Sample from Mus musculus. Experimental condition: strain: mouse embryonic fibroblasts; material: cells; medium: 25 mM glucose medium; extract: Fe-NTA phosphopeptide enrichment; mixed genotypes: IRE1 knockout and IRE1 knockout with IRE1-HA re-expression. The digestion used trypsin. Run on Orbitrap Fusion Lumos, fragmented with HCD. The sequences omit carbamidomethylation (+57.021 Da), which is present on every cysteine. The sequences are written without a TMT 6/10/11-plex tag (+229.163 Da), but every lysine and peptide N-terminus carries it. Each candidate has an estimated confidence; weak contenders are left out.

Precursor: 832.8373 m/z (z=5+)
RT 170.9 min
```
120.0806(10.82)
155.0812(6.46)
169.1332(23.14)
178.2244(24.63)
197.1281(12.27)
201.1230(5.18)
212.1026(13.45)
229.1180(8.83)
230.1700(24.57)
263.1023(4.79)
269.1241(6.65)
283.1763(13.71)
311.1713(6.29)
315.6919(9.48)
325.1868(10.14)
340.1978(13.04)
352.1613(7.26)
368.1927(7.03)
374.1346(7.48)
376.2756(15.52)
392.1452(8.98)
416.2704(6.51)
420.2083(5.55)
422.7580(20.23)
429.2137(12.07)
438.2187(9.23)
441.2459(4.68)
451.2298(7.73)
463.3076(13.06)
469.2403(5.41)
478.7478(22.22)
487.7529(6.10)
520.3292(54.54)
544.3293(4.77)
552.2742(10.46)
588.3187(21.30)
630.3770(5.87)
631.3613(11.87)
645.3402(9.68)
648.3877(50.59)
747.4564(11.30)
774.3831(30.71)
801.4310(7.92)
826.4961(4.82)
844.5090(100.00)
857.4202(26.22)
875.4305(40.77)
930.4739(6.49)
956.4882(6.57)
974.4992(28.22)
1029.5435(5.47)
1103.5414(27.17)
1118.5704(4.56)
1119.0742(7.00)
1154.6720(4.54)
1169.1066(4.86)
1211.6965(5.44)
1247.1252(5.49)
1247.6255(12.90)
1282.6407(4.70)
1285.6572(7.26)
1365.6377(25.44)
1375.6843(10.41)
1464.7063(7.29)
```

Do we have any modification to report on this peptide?
Modifications to report: none.

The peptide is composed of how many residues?
It has 36 residues.

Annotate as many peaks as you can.
imm(F) at 120.0806; int(GP) at 155.0812; int(VP-CO) at 169.1332; int(VP) at 197.1281; int(TV) at 201.1230; int(GPG) at 212.1026; int(VE) at 229.1180; tag ion at 230.1700; int(FD) at 263.1023; int(GPGG) at 269.1241; int(PGGV) at 311.1713; y4-H2O^2 at 315.6919; int(PVQ) at 325.1868; int(EFD-H2O) at 374.1346; y1 at 376.2756; int(EFD) at 392.1452; b2 at 416.2704; y6^2 at 422.7580; y2 at 463.3076; int(PVQGS) at 469.2403; y3 at 520.3292; int(GEK) at 544.3293; b4 at 588.3187; y4-H2O at 630.3770; y4-NH3 at 631.3613; b5 at 645.3402; y4 at 648.3877; y5 at 747.4564; b6 at 774.3831; y6-H2O at 826.4961; y6 at 844.5090; b7-H2O at 857.4202; b7 at 875.4305; b8-H2O at 956.4882; b8 at 974.4992; b9 at 1103.5414; b17^2 at 1118.5704; b17^2 13C at 1119.0742; y10 at 1154.6720; y11 at 1211.6965; b20^2 at 1247.1252; b20^2 13C at 1247.6255; b21^2 at 1282.6407; b11 at 1365.6377; b12 at 1464.7063

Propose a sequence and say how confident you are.
SVGDGETVEFDVVEGEKGAEAANVTGPGGVPVQGSK, confident, 99%